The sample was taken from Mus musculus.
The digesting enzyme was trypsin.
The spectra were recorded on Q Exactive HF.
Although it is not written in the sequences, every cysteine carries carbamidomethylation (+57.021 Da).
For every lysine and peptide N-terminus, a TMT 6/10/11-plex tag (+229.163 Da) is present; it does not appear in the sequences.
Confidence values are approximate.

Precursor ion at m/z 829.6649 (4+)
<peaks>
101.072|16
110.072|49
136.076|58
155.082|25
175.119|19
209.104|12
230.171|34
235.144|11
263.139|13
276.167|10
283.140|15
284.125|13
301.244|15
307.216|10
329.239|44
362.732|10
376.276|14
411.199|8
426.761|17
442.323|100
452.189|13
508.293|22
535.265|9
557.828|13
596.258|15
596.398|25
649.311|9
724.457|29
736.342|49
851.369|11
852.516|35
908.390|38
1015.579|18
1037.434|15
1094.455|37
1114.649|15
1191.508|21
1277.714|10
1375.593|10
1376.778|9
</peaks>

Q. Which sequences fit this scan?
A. VLPGQQYVYVLHANEPSPGEGDSNCVTR
Confidence in the match: 99%
Next best: none

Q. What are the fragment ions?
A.
- 175.119: y1
- 276.167: y2
- 535.265: y4
- 649.311: y5
- 736.342: y6
- 851.369: y7
- 908.390: y8
- 1037.434: y9
- 1094.455: y10
- 1191.508: y11
- 596.258: y11²⁺
- 1375.593: y13
- 329.239: b1
- 442.323: b2
- 596.398: b4
- 724.457: b5
- 852.516: b6
- 1015.579: b7
- 1114.649: b8
- 1277.714: b9
- 1376.778: b10
- 301.244: a1
- 155.082: int PG
- 209.104: int HA
- 235.144: int YV-CO
- 263.139: int YV
- 283.140: int PGQ
- 284.125: int PGE
- 411.199: int PGQQ
- 452.189: int HANE
- 101.072: immonium Q
- 110.072: immonium H
- 136.076: immonium Y
- 230.171: intact tag

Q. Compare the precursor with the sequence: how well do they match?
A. With a calculated m/z of 829.6621, the error comes to +3.4 ppm.